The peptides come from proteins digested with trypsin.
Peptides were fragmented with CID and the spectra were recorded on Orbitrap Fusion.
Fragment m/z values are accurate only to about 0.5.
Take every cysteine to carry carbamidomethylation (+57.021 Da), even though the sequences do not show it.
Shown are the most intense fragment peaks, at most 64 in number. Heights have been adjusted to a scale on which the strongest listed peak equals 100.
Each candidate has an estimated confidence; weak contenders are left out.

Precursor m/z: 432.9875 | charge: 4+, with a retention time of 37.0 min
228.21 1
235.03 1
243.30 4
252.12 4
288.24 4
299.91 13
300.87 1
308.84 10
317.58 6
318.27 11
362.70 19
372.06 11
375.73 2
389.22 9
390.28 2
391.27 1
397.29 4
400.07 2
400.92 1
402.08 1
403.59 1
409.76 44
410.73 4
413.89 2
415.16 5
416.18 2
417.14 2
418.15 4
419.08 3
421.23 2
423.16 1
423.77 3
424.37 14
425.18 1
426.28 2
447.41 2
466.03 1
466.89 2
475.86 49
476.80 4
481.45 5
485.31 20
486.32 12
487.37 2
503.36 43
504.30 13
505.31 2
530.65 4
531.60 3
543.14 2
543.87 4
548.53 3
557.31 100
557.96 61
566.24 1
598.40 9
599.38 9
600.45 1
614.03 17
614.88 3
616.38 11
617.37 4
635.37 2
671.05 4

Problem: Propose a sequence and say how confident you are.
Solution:
1) SKGHSLQDPYLNTLR - very high

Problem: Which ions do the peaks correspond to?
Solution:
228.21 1 unassigned
235.03 1 unassigned
243.30 4 unassigned
252.12 4 unassigned
288.24 4 y2
299.91 13 unassigned
300.87 1 unassigned
308.84 10 y5++
317.58 6 unassigned
318.27 11 unassigned
362.70 19 unassigned
372.06 11 b10+++ or y3-NH3
375.73 2 unassigned
389.22 9 y3
390.28 2 unassigned
391.27 1 unassigned
397.29 4 unassigned
400.07 2 unassigned
400.92 1 unassigned
402.08 1 unassigned
403.59 1 unassigned
409.76 44 b11+++
410.73 4 unassigned
413.89 2 unassigned
415.16 5 unassigned
416.18 2 unassigned
417.14 2 unassigned
418.15 4 unassigned
419.08 3 unassigned
421.23 2 unassigned
423.16 1 unassigned
423.77 3 unassigned
424.37 14 unassigned
425.18 1 unassigned
426.28 2 unassigned
447.41 2 unassigned
466.03 1 unassigned
466.89 2 unassigned
475.86 49 b9++
476.80 4 unassigned
481.45 5 unassigned
485.31 20 y4-H2O
486.32 12 unassigned
487.37 2 unassigned
503.36 43 y4
504.30 13 y4 isotope
505.31 2 unassigned
530.65 4 unassigned
531.60 3 unassigned
543.14 2 unassigned
543.87 4 unassigned
548.53 3 unassigned
557.31 100 b10++
557.96 61 unassigned
566.24 1 unassigned
598.40 9 y5-H2O
599.38 9 unassigned
600.45 1 unassigned
614.03 17 b11++
614.88 3 unassigned
616.38 11 y5
617.37 4 y5 isotope
635.37 2 unassigned
671.05 4 b12++